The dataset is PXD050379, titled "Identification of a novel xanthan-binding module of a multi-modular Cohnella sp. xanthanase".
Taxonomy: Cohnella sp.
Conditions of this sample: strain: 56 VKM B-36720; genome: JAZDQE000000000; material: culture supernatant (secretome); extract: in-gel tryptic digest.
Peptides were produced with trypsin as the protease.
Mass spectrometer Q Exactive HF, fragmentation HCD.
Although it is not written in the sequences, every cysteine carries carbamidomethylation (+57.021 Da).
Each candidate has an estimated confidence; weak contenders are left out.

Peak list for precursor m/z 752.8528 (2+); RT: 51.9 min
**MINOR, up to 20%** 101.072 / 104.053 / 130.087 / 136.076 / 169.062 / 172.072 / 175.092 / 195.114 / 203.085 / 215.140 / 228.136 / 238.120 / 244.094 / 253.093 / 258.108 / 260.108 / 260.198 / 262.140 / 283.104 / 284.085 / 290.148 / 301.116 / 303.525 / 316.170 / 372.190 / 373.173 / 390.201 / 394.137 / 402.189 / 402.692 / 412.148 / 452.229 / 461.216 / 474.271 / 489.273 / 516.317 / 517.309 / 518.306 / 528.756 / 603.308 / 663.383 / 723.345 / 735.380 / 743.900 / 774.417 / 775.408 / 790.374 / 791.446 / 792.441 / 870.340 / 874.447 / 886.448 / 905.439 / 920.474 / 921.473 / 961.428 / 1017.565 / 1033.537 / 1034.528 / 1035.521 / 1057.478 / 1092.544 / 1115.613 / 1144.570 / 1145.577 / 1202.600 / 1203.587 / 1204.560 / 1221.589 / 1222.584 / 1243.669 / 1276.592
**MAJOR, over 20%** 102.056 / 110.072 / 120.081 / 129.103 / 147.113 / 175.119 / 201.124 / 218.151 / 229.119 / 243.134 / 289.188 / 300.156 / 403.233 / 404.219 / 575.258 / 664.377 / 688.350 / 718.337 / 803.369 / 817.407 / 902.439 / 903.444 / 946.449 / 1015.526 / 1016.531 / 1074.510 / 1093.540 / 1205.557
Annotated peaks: y1 = 175.119, y2 = 290.148, y3 = 403.233, y4 = 474.271, y5 = 603.308, y6 = 718.337, y7 = 817.407, y8 = 946.449, y9 = 1074.510, y10 = 1205.557, y11 = 1276.592, b2 = 229.119, b3 = 300.156, y9-NH3 = 1057.478, y9-H2O++ = 528.756, a2 = 201.124, internal IAM = 316.170, imm(Q) = 101.072, imm(E) = 102.056, imm(M) = 104.053
ID: DIAMQEVDEAIDR
Assignment confidence: 99%
Elemental formula: C61H101N17O25S
Monoisotopic mass: 1503.6875 Da
Mass error: +2.3 ppm
Explained intensity: 26%
Source protein: ATP-dependent zinc metalloprotease FtsH (ftsH, A0ABT6TR96)
Measured neutral mass: 1503.691 Da
Likely interfering peptide: EREVFELLVQDK [z=2] - y1 = 147.113, y2 = 262.140, y3 = 390.201, b6 = 790.374, b9 = 1115.613, b10 = 1243.669